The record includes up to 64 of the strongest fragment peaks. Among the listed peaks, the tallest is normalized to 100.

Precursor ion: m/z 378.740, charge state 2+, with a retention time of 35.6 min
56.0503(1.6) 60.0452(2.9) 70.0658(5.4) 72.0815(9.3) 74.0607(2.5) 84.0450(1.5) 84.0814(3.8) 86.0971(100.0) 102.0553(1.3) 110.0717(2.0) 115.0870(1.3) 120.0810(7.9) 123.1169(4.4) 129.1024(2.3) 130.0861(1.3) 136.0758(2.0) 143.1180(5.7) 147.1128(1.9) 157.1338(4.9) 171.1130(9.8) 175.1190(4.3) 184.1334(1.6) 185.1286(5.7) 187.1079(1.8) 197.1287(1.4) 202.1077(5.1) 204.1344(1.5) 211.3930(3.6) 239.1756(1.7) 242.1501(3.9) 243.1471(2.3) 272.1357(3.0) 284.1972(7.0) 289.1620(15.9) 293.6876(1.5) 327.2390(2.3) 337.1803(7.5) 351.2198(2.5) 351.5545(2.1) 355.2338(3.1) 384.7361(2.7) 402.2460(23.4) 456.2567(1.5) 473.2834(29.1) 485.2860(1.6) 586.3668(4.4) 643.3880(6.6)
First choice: LGLALGGR
Probability correct: 90%
Also possible: LGIALNR 10%
Different peptides fit this precursor.
Elemental formula: C33H61N11O9
Matched intensity: 73%
Cleavages seen: 6 of 7
Observed mass: 755.465 Da
Order not fixed by the main ion series: none
Assigned peaks (first sequence): imm(L/I) 86.10, a2 143.12, int. LA-CO 157.13, b2 171.11, y1 175.12, int. LA 185.13, int. GLA 242.15, y3-NH3 272.14, b3 284.20, y3 289.16, y6 2+ 293.69, a4 327.24, b4 355.23, y4 402.25, y5-NH3 456.26, y5 473.28, y6 586.37, y7 643.39

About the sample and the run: Sample source (organism): Cupriavidus necator H16. Sample conditions: strain: H16 (DSM 428); genome: GCA_000009285.2; material: whole cells; setting: chemostat steady state; medium: minimal medium, ammonium limitation (fructose carbon source); dilution rate: 0.20 per hour. The peptides come from proteins digested with trypsin. Peptides were fragmented with HCD and the spectra were recorded on Q Exactive HF.